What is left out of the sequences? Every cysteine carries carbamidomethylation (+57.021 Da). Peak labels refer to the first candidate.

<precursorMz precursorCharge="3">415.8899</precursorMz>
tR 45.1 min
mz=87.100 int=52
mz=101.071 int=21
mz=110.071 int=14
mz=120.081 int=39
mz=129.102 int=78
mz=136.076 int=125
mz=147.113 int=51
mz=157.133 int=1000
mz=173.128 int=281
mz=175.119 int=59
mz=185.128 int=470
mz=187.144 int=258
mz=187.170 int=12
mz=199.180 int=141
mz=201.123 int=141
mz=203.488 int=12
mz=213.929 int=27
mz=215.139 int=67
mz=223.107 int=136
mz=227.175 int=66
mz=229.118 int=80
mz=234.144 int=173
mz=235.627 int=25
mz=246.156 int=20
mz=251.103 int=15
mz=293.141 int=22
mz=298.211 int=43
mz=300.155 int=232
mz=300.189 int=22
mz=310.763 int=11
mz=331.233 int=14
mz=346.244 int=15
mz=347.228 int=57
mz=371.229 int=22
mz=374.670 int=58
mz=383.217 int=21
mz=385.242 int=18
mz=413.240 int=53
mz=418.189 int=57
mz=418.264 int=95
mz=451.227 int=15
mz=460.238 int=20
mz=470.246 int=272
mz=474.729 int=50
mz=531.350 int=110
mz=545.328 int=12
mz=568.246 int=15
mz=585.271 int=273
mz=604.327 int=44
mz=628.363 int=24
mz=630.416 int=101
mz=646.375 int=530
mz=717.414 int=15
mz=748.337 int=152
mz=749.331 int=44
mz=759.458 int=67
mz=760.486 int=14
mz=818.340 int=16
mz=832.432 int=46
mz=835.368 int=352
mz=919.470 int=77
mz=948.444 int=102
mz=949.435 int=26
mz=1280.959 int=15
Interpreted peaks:
mz,ion
175.12,y1
246.16,y2
383.22,y3
470.25,y4
235.63,y4²⁺
585.27,y5
293.14,y5²⁺
748.34,y6
374.67,y6²⁺
835.37,y7
418.19,y7²⁺
948.44,y8
474.73,y8²⁺
185.13,b2
298.21,b3
568.25,y5-NH3
818.34,y7-NH3
157.13,a2
173.13,int(LS-CO)
199.18,int(IL-CO)
201.12,int(LS)
223.11,int(SY-CO)
227.18,int(IL)
251.10,int(SY)
385.24,int(AILS)
110.07,imm(H)
136.08,imm(Y)
Best hit: IAILSYN(+0.98)SHAR
Conf.: almost certain
Mods: deamidation on N7
Formula: C55H88N16O17
Theoretical neutral mass: 1244.6513 Da
Precursor error: -2.8 ppm
Share of listed intensity explained: 61%
Protein match: Collagen alpha-6(VI) chain (COL6A6, A6NMZ7)
Species: Homo sapiens
Stretches of unproven order: I1-A2

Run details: The sample originates from Homo sapiens. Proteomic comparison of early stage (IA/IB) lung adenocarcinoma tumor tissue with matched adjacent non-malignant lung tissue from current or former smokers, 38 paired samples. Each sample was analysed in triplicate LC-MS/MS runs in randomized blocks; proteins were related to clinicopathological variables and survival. Experimental condition: material: lung tissue; clinical group: lung adenocarcinoma tumor; method: nanoLC-MS/MS, Q Exactive Plus, data-dependent, label-free. Fragmentation was carried out by HCD.